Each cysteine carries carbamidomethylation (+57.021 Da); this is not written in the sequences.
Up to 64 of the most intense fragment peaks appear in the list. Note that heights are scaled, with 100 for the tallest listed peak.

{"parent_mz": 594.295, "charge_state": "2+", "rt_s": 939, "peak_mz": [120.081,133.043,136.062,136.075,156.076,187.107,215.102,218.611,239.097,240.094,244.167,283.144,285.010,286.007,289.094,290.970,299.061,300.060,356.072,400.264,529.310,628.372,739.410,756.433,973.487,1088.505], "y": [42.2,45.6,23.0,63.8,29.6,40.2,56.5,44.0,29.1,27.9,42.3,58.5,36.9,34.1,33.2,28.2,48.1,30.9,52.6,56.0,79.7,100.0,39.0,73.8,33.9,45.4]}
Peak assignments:
- 244.167: y2
- 400.264: y3
- 529.310: y4
- 628.372: y5
- 756.433: y6
- 973.487: y8
- 1088.505: y9
- 215.102: b2
- 739.410: y6-17
- 187.107: a2
- 289.094: int. CQ
- 133.043: immonium C(cam)
Possible peptides:
#1 VDGCQVERPK (99%)
Mods: only the fixed ones
Chemical formula: C48H82N16O17S
Share of listed intensity explained: 54%
Bond coverage: 7 of 9
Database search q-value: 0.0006
Protein: EGF-like domain-containing protein (PROFUN_05107, A0A2P6NRX5)
Taxon: Planoprotostelium fungivorum
Precursor neutral mass: 1186.575 Da

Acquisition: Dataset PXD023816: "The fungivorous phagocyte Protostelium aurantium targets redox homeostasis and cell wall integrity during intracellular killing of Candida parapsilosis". The study covers Lodderomyces parapsilosis and Planoprotostelium fungivorum. Conditions of this sample: material: amoeba trophozoite cytoplasmic granules; medium: 2 mM phosphate buffer with Candida parapsilosis as food; extract: 2% acetic acid extract of membrane pellet, 10 kDa concentrated. Proteolysis was carried out with trypsin. Acquisition instrument: Q Exactive HF.